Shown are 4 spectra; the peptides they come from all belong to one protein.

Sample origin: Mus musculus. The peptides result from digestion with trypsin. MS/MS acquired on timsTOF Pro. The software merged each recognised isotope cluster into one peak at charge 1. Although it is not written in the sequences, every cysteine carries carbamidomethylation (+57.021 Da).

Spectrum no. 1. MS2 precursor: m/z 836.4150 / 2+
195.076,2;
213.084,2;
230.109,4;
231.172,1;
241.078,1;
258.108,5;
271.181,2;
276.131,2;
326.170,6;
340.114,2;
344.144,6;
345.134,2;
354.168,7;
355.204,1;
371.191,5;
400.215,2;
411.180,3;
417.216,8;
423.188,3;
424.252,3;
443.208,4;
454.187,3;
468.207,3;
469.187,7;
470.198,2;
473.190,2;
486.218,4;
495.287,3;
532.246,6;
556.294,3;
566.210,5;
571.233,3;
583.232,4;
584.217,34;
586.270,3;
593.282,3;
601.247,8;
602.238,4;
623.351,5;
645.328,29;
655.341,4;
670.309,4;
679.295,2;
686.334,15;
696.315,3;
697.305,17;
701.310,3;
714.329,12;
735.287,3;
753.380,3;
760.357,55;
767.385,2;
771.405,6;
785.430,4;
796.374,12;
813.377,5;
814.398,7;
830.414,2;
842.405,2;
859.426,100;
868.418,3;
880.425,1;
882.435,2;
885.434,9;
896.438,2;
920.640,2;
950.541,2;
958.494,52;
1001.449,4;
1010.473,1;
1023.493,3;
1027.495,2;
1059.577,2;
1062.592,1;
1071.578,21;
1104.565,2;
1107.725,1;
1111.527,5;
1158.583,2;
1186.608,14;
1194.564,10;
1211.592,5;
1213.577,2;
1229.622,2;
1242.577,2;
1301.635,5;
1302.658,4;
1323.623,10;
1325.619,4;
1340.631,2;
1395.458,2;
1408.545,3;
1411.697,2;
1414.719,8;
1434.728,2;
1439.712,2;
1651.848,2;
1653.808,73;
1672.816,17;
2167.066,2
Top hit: QELDDLVVDLDNQR
Confidence: confident, 99%
Assignments:
230.109: a2
241.078: b2-NH3
258.108: b2
344.144: int. LDD
354.168: b3-NH3
371.191: b3
417.216: y3
468.207: b4-H2O
469.187: b4-NH3
473.190: int. ELDD
486.218: b4
532.246: y4
583.232: b5-H2O
584.217: b5-NH3
601.247: b5
645.328: y5
686.334: a6
696.315: b6-H2O
697.305: b6-NH3
714.329: b6
760.357: y6
796.374: b7-NH3
842.405: y7-NH3
859.426: y7
958.494: y8
1010.473: b9-NH3
1027.495: b9
1071.578: y9
1186.608: y10
1301.635: y11
1414.719: y12

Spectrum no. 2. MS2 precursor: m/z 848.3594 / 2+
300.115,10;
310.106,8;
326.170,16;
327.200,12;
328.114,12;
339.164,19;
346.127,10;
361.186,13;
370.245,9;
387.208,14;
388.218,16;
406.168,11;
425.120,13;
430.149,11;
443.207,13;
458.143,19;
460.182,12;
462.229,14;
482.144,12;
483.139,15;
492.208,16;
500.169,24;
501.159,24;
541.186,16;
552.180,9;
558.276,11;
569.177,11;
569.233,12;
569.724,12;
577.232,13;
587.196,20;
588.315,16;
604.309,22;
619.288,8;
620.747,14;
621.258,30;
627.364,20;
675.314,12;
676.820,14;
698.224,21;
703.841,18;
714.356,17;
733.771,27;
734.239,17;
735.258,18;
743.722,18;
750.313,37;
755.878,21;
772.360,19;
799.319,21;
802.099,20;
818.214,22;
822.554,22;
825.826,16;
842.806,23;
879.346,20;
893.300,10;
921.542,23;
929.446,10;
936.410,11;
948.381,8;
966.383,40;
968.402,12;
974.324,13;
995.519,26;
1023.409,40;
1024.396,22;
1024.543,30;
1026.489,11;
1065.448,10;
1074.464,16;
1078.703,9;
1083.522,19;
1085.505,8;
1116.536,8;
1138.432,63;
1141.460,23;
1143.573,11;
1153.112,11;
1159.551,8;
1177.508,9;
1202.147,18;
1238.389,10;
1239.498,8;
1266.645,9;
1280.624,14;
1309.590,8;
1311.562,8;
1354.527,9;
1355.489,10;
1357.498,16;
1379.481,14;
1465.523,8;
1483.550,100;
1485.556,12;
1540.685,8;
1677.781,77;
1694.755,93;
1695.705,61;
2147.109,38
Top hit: VIEN(+0.98)TDGSEEEMDAR
Confidence: fairly confident, 95%
Assignments:
328.114: int. EN(+0.98)T-H2O
346.127: int. EN(+0.98)T
361.186: y3
558.276: b5
569.724: y10 2+
621.258: y5
733.771: y13-NH3 2+
750.313: y6
879.346: y7
948.381: y8-H2O
966.383: y8
1023.409: y9
1138.432: y10
1239.498: y11
1354.527: y12
1465.523: y13-H2O
1483.550: y13
1695.705: precursor

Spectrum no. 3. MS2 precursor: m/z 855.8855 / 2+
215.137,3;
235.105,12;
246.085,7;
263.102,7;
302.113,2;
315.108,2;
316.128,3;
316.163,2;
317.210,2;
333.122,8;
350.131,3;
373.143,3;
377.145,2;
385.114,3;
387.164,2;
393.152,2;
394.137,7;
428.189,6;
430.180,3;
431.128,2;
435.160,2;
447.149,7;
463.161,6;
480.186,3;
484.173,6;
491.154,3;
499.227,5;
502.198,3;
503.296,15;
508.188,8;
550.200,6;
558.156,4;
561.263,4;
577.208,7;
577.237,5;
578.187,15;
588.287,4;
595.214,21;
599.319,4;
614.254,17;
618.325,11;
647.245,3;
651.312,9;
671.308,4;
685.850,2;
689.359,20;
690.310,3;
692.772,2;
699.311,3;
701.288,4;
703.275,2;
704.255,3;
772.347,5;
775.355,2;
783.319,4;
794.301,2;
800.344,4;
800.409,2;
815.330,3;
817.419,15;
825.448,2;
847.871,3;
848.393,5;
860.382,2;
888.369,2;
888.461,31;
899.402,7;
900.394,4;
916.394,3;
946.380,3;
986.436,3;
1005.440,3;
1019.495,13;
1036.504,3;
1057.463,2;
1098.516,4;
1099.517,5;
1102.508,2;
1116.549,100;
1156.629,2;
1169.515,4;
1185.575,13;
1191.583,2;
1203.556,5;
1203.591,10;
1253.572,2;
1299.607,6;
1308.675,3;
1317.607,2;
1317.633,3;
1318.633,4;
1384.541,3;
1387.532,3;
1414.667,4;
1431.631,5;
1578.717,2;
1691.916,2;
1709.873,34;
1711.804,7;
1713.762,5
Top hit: N(+0.98)FMNSPMAQADWVAK
Confidence: fairly confident, 95%
Assignments:
235.105: a2
263.102: b2
302.113: int. DW
333.122: int. MNS
394.137: b3
491.154: b4-NH3
503.296: y4
508.188: b4
577.208: b5-H2O
578.187: b5-NH3
595.214: b5
618.325: y5
689.359: y6
817.419: y7
888.461: y8
1019.495: y9
1099.517: y10-NH3
1116.549: y10
1185.575: y11-H2O
1203.591: y11
1299.607: y12-H2O
1317.633: y12
1318.633: y12 iso1
1431.631: y13-NH3
1578.717: y14-NH3

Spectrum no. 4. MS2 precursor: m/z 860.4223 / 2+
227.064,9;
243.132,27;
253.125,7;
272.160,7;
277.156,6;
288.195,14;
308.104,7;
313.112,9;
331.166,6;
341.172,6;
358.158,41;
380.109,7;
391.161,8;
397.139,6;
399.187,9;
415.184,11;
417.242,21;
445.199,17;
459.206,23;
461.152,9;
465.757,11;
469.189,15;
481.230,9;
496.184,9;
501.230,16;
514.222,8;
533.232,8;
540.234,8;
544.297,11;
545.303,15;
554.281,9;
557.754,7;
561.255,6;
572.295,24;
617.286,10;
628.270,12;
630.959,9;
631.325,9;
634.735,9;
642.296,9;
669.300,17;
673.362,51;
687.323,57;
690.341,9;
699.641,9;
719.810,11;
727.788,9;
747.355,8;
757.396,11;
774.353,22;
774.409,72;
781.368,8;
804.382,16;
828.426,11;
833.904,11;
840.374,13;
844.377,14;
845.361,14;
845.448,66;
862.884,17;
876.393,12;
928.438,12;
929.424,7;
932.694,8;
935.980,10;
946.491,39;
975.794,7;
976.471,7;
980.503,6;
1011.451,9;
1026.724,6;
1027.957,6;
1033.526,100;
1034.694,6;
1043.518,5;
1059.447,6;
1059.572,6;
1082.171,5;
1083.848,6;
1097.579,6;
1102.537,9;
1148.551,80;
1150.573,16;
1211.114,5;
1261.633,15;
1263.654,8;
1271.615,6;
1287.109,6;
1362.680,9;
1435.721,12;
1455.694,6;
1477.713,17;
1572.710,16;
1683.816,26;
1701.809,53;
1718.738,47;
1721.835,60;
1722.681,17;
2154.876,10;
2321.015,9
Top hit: LEDTLDSTATQQELR
Confidence: confident, 99%
Assignments:
243.132: b2
358.158: b3
417.242: y3
459.206: b4
544.297: a5
545.303: y4
554.281: b5-H2O
572.295: b5
631.325: y11 2+
669.300: b6-H2O
673.362: y5
687.323: b6
757.396: y6-NH3
774.353: b7
774.409: y6
828.426: y7-NH3
845.448: y7
928.438: b9-H2O
946.491: y8
1033.526: y9
1148.551: y10
1261.633: y11
1362.680: y12
1477.713: y13

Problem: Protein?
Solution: Myosin-11 (Myh11, O08638).